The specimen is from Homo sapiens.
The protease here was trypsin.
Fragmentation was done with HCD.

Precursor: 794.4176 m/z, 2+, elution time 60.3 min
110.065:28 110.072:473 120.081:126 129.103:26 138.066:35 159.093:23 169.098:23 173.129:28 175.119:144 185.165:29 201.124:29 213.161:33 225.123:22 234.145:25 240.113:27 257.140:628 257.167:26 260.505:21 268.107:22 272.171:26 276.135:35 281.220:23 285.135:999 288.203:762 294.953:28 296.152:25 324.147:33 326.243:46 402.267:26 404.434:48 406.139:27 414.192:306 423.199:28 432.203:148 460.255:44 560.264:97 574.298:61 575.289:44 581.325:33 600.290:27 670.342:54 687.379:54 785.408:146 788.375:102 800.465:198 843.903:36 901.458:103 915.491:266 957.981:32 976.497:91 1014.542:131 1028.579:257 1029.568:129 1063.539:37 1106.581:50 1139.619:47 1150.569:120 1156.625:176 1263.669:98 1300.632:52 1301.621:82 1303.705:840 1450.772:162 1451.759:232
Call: HFFQLDLLNGDLR 99%
Monoisotopic mass: 1586.8205 Da
Matched intensity: 78%
Bond coverage: 11 of 12
Protein's organism: Homo sapiens
Order not fixed by the main ion series: G10-D11
Ions assigned: y1 175.12; y2 288.20; y4 460.26; y5 574.30; y6 687.38; y7 800.47; y8 915.49; y9 1028.58; y10 1156.63; y11 1303.71; y12 1450.77; b2 285.14; b3 432.20; b4 560.26; b6 788.38; b7 901.46; b8 1014.54; b11 1300.63; b3-H2O 414.19; a2 257.14; precursor-H2O²⁺ 785.41; int(FQ) 276.14; imm. H 110.07; imm. F 120.08